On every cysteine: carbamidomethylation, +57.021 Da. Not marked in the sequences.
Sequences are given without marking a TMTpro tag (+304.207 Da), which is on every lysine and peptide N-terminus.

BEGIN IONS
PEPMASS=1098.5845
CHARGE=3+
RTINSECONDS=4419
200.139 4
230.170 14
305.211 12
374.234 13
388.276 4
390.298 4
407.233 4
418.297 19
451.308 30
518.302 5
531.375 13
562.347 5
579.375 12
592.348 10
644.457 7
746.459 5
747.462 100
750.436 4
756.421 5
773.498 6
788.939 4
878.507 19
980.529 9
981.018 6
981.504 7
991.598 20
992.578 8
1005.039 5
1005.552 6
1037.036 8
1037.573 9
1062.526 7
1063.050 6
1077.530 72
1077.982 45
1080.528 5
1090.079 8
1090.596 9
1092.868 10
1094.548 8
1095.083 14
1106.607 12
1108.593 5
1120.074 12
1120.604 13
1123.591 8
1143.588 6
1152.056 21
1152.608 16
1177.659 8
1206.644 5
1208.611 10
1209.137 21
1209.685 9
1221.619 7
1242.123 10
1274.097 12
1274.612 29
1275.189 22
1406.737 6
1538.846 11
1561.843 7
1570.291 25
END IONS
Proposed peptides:
- LLIEM[Oxidation]EQRLEQGQAIDDLMPAQK (99%)
Precursor error: -10.3 ppm; Intensity explained: 35%; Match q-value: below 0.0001
Peak labels:
579.375 → y2
747.462 → y4
374.234 → y4 2+
878.507 → y5
991.598 → y6
1106.607 → y7
1221.619 → y8
981.018 → y15 2+
418.297 → b1
531.375 → b2
644.457 → b3
773.498 → b4
1177.659 → b7
980.529 → b14 2+
1208.611 → b18 2+
562.347 → y2-NH3
1143.588 → b17-NH3 2+
390.298 → a1
305.211 → intact tag

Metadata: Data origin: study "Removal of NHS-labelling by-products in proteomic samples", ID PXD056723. The study covers Homo sapiens and Bos taurus. Tryptic digests labelled with TMTpro, quenched/treated with Tris, hydroxylamine or methylamine (or methanol, ammonium hydroxide for protein mix, 3 h); channels pooled and phosphopeptides enriched with magnetic Zr IMAC beads; LC-MS/MS on Orbitrap Ascend. Recorded for this sample: strain: Expi293; material: cell line tryptic peptides; treatment: Tris quench. The proteins had been digested by trypsin. MS instrument: Orbitrap Ascend | fragmentation: HCD.